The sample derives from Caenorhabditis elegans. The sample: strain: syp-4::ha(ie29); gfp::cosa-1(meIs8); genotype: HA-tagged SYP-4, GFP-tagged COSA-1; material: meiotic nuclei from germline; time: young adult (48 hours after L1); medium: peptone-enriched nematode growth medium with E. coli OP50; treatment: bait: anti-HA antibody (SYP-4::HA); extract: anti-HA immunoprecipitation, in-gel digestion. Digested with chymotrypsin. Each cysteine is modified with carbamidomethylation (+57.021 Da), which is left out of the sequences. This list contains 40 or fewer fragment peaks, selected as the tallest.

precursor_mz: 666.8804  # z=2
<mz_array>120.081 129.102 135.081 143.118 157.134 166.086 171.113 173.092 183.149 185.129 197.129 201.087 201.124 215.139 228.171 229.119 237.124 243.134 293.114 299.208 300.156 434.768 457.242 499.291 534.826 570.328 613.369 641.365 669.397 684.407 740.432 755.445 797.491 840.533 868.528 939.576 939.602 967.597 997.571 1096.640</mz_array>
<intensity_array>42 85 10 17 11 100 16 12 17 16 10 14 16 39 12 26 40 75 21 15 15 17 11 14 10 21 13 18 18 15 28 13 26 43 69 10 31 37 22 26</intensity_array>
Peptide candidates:
1. KVAGKEALAVEAF | secure
Modifications: none
Molecular formula: C61H101N15O18
Calculated monoisotopic mass: 1331.7449 Da
Explained intensity: 48%
Backbone bonds with an ion: 9 of 12
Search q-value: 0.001
Source protein: T-complex protein 1 subunit beta (cct-2, P47207)
Position in protein: 421-433
Species: Caenorhabditis elegans
Observed mass: 1331.746 Da
Specificity: one end was not made by the enzyme
Order taken from the database: K1-V2, G4-E6
Fragment annotation:
166.086  y1
237.124  y2
228.171  b2
299.208  b3
613.369  b6
684.407  b7
797.491  b8
868.528  b9
434.768  b9(2+)
967.597  b10
1096.640  b11
840.533  a9
939.602  a10
300.156  internal-AVE
120.081  Imm-F